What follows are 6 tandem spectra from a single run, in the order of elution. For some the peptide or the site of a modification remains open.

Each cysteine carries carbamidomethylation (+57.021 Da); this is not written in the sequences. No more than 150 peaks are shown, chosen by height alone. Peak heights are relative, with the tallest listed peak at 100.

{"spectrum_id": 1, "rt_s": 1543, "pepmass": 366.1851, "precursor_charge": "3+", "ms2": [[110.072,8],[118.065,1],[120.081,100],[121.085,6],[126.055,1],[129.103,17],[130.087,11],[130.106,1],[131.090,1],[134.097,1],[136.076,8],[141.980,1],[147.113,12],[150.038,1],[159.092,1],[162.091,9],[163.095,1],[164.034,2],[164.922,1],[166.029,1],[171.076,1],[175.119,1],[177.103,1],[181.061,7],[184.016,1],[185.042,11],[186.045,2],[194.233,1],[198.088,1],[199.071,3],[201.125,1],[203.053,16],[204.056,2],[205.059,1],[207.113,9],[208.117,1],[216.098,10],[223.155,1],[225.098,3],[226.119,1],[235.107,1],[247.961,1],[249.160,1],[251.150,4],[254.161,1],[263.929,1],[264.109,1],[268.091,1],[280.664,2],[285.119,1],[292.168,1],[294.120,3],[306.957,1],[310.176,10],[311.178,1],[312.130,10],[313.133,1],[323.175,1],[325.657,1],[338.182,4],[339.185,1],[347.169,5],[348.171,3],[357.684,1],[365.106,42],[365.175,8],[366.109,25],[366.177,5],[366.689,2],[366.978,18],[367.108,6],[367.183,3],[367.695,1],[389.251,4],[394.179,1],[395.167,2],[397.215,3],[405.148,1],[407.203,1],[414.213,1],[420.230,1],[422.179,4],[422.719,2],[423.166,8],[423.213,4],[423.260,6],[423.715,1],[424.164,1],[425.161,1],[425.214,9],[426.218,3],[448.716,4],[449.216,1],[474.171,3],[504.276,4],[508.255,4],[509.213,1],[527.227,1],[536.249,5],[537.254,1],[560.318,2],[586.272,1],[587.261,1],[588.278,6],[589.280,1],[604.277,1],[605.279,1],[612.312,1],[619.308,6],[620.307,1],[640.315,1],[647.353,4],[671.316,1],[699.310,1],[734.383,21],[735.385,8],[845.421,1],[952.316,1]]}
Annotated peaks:
mz,ion
110.072,H immonium
120.081,F immonium
121.085,F immonium isotope
129.103,y1-H2O
130.087,y1-NH3
130.106,y1-H2O isotope
131.090,y1-NH3 isotope
136.076,Y immonium
147.113,y1
198.088,internal-SQ-H2O
207.113,a2
208.117,a2 isotope
216.098,internal-SQ
223.155,internal-HL-CO
225.098,internal-SH
235.107,b2
251.150,internal-HL
280.664,y4++
292.168,y2-H2O
294.120,internal-SSH-H2O
310.176,y2
311.178,y2 isotope
312.130,internal-SSH
313.133,internal-SSH isotope
338.182,internal-SHL
339.185,internal-SHL isotope
414.213,internal-HLY
422.719,y7-H2O++
423.213,y7-NH3++
423.260,y3
423.715,y7-NH3++ isotope
425.214,internal-SSHL
426.218,internal-SSHL isotope
560.318,y4
647.353,y5
734.383,y6
735.385,y6 isotope
845.421,y7-NH3
Candidate: FSQSSHLYK
Estimated probability: 99%

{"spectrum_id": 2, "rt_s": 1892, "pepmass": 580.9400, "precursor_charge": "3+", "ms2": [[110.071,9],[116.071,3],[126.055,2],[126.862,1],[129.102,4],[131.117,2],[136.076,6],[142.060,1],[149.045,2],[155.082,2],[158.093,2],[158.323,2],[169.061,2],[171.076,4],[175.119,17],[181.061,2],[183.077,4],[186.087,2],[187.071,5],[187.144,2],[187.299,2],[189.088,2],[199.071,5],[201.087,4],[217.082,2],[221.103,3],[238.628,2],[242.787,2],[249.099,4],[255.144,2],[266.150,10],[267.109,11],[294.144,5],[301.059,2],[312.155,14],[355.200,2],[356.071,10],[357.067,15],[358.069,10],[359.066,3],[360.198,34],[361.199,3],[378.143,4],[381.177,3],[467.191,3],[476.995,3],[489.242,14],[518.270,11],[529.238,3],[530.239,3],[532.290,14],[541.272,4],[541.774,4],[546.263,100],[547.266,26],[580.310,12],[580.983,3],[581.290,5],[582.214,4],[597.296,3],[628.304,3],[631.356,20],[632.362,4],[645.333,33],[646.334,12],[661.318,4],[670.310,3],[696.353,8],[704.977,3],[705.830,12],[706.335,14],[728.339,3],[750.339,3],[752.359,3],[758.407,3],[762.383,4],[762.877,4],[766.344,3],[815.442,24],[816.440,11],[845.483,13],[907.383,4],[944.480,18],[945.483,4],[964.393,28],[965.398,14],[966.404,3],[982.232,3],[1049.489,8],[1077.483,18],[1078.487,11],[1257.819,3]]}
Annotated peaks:
mz,ion
110.071,H immonium
158.093,y1-NH3
169.061,internal-EG-H2O
175.119,y1
183.077,internal-AE-H2O
186.087,internal-GQ
187.071,internal-EG
189.088,a2
199.071,b2-H2O
201.087,internal-AE
217.082,b2
249.099,internal-EH-H2O
267.109,internal-EH
312.155,b3-H2O
360.198,y3
361.199,y3 isotope
467.191,internal-AEEH
489.242,y4
529.238,y5-NH3
530.239,b5
541.272,y10++
541.774,y10++ isotope
546.263,y5
547.266,y5 isotope
628.304,y6-NH3
645.333,y6
646.334,y6 isotope
661.318,y12-H2O++
670.310,y12++
705.830,y13++
706.335,y13++ isotope
758.407,y7
762.383,y14++
815.442,y8
816.440,y8 isotope
907.383,b8-H2O
944.480,y9
945.483,y9 isotope
964.393,b9-H2O
965.398,b9-H2O isotope
966.404,b9-H2O 2nd isotope
1077.483,b10-H2O
1078.487,b10-H2O isotope
Candidate: ESLAEEHEGLVGEGQR at M+1
Estimated probability: 90%

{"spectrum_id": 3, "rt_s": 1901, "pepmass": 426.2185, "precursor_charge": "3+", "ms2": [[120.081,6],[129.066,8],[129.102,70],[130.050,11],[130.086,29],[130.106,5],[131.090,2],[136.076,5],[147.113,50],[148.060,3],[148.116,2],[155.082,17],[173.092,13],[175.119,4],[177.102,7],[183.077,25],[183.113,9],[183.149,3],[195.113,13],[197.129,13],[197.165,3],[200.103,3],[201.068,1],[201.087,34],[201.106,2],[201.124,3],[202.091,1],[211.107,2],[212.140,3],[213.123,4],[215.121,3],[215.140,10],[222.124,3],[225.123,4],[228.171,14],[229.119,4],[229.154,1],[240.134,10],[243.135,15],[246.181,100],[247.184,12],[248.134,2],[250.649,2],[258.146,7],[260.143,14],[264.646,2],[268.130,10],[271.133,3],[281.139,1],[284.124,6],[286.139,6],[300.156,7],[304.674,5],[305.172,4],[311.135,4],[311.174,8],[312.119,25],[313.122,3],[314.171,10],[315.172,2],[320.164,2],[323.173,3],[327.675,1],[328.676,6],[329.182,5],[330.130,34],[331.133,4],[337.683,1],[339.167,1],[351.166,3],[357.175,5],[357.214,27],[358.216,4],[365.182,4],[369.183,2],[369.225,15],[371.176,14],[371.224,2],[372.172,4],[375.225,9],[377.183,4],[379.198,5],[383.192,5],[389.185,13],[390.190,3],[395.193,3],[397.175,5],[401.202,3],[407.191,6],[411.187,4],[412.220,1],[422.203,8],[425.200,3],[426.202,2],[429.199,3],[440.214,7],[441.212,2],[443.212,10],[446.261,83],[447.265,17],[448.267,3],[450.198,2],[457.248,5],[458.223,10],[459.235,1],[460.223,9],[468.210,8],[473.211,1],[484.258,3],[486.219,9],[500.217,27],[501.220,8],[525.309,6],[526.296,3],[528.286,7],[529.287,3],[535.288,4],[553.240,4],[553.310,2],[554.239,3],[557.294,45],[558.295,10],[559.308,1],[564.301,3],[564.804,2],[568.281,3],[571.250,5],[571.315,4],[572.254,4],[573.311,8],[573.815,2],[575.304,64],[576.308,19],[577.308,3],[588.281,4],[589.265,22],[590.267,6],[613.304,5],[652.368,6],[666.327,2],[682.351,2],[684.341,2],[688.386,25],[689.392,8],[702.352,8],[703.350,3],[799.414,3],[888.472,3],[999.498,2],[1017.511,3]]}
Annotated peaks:
mz,ion
129.102,y1-H2O
130.086,y1-NH3
130.106,y1-H2O isotope
131.090,y1-NH3 isotope
147.113,y1
148.116,y1 isotope
173.092,internal-EA-CO
183.077,internal-EA-H2O
201.087,internal-EA
201.124,internal-EV-CO
202.091,internal-EA isotope
211.107,internal-EV-H2O
215.121,y4-NH3++
215.140,internal-Q(+0.98)L-CO
228.171,y2-H2O
229.119,internal-EV
229.154,y2-NH3
240.134,internal-KE-H2O
243.135,internal-Q(+0.98)L
246.181,y2
247.184,y2 isotope
258.146,internal-KE
260.143,b2
300.156,internal-AEV
311.174,internal-KEA-H2O
312.119,internal-EAQ(+0.98)-H2O
313.122,internal-EAQ(+0.98)-H2O isotope
314.171,internal-AQ(+0.98)L
315.172,internal-AQ(+0.98)L isotope
329.182,internal-KEA
330.130,internal-EAQ(+0.98)
331.133,internal-EAQ(+0.98) isotope
357.214,y3-H2O
358.216,y3-H2O isotope
371.176,b3-H2O
375.225,y3
389.185,b3
390.190,b3 isotope
407.191,b7-H2O++
429.199,internal-EAEV
443.212,internal-EAQ(+0.98)L
446.261,y4
447.265,y4 isotope
448.267,y4 2nd isotope
458.223,internal-KEAQ(+0.98)
460.223,b4
557.294,y5-H2O
558.295,y5-H2O isotope
564.301,y10-H2O++
564.804,y10-H2O++ isotope
571.250,b5-H2O
573.311,y10++
573.815,y10++ isotope
575.304,y5
576.308,y5 isotope
577.308,y5 2nd isotope
589.265,b5
590.267,b5 isotope
684.341,b6-H2O
688.386,y6
689.392,y6 isotope
702.352,b6
703.350,b6 isotope
799.414,y7-H2O
888.472,y8
999.498,y9-H2O
1017.511,y9
Candidate: MKEAQ(+0.98)LEAEVK
Estimated probability: 99%

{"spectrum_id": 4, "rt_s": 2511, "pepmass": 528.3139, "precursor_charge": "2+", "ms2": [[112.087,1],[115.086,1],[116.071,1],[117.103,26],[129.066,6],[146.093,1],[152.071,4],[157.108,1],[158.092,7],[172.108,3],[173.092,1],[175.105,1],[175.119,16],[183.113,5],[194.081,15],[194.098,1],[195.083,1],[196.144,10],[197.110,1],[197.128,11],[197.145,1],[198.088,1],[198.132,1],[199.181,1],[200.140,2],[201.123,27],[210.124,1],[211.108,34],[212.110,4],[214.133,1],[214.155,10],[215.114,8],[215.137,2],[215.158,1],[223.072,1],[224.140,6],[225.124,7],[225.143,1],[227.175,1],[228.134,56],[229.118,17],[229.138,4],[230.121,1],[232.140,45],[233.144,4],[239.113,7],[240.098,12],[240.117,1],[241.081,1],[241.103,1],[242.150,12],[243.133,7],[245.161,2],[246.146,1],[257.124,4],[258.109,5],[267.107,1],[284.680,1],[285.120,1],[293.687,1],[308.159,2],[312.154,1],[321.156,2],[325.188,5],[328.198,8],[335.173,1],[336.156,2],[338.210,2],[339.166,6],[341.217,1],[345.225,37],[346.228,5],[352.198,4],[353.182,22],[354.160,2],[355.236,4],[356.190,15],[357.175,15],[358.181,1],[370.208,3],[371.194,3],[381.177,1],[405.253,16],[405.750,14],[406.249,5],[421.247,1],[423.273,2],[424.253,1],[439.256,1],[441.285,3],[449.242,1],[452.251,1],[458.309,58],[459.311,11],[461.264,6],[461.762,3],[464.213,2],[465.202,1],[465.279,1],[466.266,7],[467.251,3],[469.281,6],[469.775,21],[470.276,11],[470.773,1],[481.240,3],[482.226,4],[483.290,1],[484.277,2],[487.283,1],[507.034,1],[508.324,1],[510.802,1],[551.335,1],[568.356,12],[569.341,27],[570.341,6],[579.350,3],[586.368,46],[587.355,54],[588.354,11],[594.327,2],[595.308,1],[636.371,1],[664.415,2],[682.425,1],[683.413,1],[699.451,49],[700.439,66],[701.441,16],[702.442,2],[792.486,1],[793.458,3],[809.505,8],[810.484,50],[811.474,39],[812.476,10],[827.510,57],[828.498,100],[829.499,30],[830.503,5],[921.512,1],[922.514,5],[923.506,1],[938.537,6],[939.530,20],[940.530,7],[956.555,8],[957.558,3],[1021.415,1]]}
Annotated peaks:
mz,ion
112.087,R-NH3 immonium
157.108,y1-H2O
158.092,y1-NH3
175.119,y1
199.181,internal-LL-CO
200.140,a2
210.124,b2-H2O
211.108,b2-NH3
212.110,b2-NH3 isotope
214.155,internal-IQ-CO
215.114,y2-NH3
215.137,internal-Q(+0.98)I-CO
215.158,internal-IQ-CO isotope
227.175,internal-LL
228.134,b2
229.138,b2 isotope
232.140,y2
233.144,y2 isotope
242.150,internal-IQ
243.133,internal-Q(+0.98)I
258.109,internal-QQ(+0.98)
293.687,y5++
328.198,y3-NH3
339.166,b3-H2O
345.225,y3
346.228,y3 isotope
355.236,internal-IQL
357.175,b3
358.181,b3 isotope
371.194,internal-QQ(+0.98)I
441.285,y4-NH3
452.251,b4-H2O
458.309,y4
459.311,y4 isotope
484.277,internal-Q(+0.98)IQL
569.341,y5-NH3
570.341,y5-NH3 isotope
586.368,y5
682.425,y6-NH3
699.451,y6
811.474,y7-NH3
812.476,y7-NH3 isotope
828.498,y7
829.499,y7 isotope
830.503,y7 2nd isotope
939.530,y8-NH3
940.530,y8-NH3 isotope
956.555,y8
957.558,y8 isotope
Candidate: VQQ(+0.98)IQLLGR
Estimated probability: 55%
Not ruled out: VQQIQ(+0.98)LLGR - 35%; VQ(+0.98)QIQLLGR - 10%
The peaks do not settle the modification site.

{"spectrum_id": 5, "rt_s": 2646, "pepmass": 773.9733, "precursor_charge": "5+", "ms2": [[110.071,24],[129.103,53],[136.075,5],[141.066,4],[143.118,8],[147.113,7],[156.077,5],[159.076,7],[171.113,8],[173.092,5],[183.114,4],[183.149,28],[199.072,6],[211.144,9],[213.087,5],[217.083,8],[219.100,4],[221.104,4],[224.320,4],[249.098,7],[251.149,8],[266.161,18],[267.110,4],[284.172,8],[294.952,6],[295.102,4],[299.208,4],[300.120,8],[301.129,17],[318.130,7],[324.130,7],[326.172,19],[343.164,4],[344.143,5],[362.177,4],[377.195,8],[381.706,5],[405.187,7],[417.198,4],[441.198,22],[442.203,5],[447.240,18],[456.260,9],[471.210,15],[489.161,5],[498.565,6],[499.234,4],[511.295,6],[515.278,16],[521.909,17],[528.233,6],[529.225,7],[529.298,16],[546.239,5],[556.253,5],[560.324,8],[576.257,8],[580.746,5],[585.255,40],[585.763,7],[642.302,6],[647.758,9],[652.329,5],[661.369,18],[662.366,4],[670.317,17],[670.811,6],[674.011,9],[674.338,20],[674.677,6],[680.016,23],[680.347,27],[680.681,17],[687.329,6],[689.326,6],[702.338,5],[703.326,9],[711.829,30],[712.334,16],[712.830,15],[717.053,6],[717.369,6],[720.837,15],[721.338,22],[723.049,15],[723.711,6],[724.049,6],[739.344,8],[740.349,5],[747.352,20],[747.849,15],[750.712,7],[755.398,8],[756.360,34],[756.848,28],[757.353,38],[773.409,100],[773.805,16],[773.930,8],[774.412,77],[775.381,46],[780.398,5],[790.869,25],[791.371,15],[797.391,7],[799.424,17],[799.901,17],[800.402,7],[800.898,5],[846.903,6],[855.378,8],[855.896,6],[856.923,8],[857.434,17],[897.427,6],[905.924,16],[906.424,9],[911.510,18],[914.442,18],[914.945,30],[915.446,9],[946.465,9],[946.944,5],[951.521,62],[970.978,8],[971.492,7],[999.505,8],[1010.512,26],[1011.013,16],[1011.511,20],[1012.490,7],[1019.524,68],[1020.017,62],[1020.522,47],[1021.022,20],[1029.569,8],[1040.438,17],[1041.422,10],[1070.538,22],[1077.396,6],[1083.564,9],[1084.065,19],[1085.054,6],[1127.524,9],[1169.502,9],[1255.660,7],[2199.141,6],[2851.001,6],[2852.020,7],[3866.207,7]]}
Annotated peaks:
mz,ion
110.071,H immonium
129.103,y1-H2O
136.075,Y immonium
147.113,y1
183.114,b2-NH3
266.161,y2-H2O
284.172,y2
299.208,b3
300.120,internal-TDT-H2O
318.130,internal-TDT
326.172,internal-PLD
343.164,internal-GDLG
344.143,internal-LDD
377.195,b7++
417.198,internal-VTDT
441.198,internal-PLDD
442.203,internal-PLDD isotope
447.240,y3
456.260,y7++
499.234,b9++
515.278,b5
560.324,y4
576.257,b11-H2O++
585.255,b11++
661.369,y5
662.366,y5 isotope
670.317,b13++
680.016,y18+++
680.347,y18+++ isotope
680.681,y18+++ 2nd isotope
711.829,b14-H2O++
712.334,b14-H2O++ isotope
712.830,b14-H2O++ 2nd isotope
720.837,b14++
721.338,b14++ isotope
747.352,b15-H2O++
747.849,b15-H2O++ isotope
756.360,b15++
790.869,b16-H2O++
791.371,b16-H2O++ isotope
799.424,y14++
855.378,b17-H2O++
855.896,b17-NH3++
856.923,y15++
905.924,b18-H2O++
906.424,b18-H2O++ isotope
911.510,y7
914.442,y16++
914.945,y16++ isotope
915.446,y16++ 2nd isotope
970.978,y17++
1010.512,y18-H2O++
1011.013,y18-H2O++ isotope
1011.511,y18-H2O++ 2nd isotope
1019.524,y18++
1020.017,y18++ isotope
1020.522,y18++ 2nd isotope
1021.022,y18++ 3rd isotope
1169.502,b11
Candidate: KAVTDTHEN(+0.98)GDLGTASETPLDDGASKLDDLHTLYHK
Estimated probability: 90%

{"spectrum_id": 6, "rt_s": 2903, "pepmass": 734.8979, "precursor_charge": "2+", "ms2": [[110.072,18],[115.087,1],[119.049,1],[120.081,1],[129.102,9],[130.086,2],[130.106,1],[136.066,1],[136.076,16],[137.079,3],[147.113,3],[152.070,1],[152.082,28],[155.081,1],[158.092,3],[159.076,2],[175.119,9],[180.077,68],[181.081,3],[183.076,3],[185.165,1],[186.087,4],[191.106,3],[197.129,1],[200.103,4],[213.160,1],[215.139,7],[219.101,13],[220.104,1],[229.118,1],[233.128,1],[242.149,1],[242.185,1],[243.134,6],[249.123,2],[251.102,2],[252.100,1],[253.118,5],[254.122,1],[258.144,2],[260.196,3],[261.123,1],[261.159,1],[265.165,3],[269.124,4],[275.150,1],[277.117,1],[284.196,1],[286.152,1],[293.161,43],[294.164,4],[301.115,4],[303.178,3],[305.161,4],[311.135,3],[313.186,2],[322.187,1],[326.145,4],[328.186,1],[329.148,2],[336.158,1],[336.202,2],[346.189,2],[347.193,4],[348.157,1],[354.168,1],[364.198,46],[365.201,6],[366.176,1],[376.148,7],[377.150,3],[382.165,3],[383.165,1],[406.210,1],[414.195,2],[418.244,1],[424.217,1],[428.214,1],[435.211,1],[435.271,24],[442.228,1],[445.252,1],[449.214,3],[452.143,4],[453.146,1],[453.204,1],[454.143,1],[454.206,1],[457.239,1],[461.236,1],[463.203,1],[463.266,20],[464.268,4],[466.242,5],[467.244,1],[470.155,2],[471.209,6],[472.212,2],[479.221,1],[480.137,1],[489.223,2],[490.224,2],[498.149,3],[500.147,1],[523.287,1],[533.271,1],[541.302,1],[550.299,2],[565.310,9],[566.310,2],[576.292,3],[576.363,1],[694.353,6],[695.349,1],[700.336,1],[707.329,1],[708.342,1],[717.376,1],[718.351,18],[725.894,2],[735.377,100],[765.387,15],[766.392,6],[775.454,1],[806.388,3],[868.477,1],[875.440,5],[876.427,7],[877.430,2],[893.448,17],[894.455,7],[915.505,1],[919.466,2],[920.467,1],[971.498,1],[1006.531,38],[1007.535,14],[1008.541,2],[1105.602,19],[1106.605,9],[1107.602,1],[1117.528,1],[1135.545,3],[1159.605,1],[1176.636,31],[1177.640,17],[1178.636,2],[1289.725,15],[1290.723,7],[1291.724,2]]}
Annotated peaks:
mz,ion
110.072,H immonium
136.076,Y immonium
137.079,Y immonium isotope
152.082,a1
158.092,y1-NH3
175.119,y1
180.077,b1
181.081,b1 isotope
185.165,internal-VL-CO
200.103,internal-QA
213.160,internal-VL
229.118,internal-EV
242.149,internal-LQ
265.165,a2
275.150,b2-H2O
284.196,internal-IAV
286.152,y3-NH3
293.161,b2
294.164,b2 isotope
303.178,y3
311.135,internal-QAE-H2O
313.186,internal-LQA
329.148,internal-QAE
336.202,a3
346.189,b3-H2O
364.198,b3
365.201,b3 isotope
428.214,internal-QAEV
435.271,a4
442.228,internal-LQAE
445.252,b4-H2O
449.214,y4-NH3
463.266,b4
464.268,b4 isotope
466.242,y4
467.244,y4 isotope
565.310,y5
566.310,y5 isotope
694.353,y6
725.894,parent-H2O++
765.387,y7
766.392,y7 isotope
775.454,b7
875.440,y8-H2O
876.427,y8-NH3
877.430,y8-NH3 isotope
893.448,y8
894.455,y8 isotope
1006.531,y9
1007.535,y9 isotope
1008.541,y9 2nd isotope
1105.602,y10
1106.605,y10 isotope
1107.602,y10 2nd isotope
1159.605,y11-NH3
1176.636,y11
1177.640,y11 isotope
1178.636,y11 2nd isotope
1289.725,y12
1290.723,y12 isotope
1291.724,y12 2nd isotope
Candidate: (+42.01)-HIAVLQAEVYGAR
Estimated probability: 99%

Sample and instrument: The origin of the sample is Homo sapiens. Digestion was done with trypsin. For these spectra the fragmentation method was HCD.